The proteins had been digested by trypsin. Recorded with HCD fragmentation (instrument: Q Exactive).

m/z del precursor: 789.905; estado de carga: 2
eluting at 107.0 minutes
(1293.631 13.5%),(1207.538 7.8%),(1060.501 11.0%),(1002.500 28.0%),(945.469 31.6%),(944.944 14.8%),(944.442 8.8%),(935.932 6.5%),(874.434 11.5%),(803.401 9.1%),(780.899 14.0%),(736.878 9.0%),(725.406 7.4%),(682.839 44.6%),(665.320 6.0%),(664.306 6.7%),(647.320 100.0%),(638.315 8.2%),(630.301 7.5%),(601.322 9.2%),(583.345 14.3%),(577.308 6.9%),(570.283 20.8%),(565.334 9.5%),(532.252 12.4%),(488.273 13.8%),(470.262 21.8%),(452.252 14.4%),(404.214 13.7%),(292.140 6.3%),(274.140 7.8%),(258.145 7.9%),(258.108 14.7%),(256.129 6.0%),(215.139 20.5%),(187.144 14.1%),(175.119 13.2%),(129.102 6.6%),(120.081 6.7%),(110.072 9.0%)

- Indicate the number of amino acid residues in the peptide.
  15 residues long.

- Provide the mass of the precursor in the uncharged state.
  1577.795 Da, where the mass equals 2 times (m/z − 1.00728).

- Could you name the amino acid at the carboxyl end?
  It is arginine (R).

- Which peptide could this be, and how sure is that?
  - TIAPGHGPAISESWR	99%

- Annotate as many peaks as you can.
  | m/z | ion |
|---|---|
| 110.072 | immonium H |
| 175.119 | y1 |
| 187.144 | a2 |
| 215.139 | b2 |
| 292.140 | internal-PGH |
| 570.283 | y10^2 |
| 577.308 | b6 |
| 638.315 | y12-H2O^2 |
| 647.320 | y12^2 |
| 664.306 | y5 |
| 682.839 | y13^2 |
| 780.899 | precursor-H2O^2 |
| 945.469 | y8 |
| 1293.631 | y12 |

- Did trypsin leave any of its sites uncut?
  Count: 0.

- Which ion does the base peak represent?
  The signal at m/z 647.320 corresponds to y12^2, namely the last 12 residues (PGHGPAISESWR), charge 2+.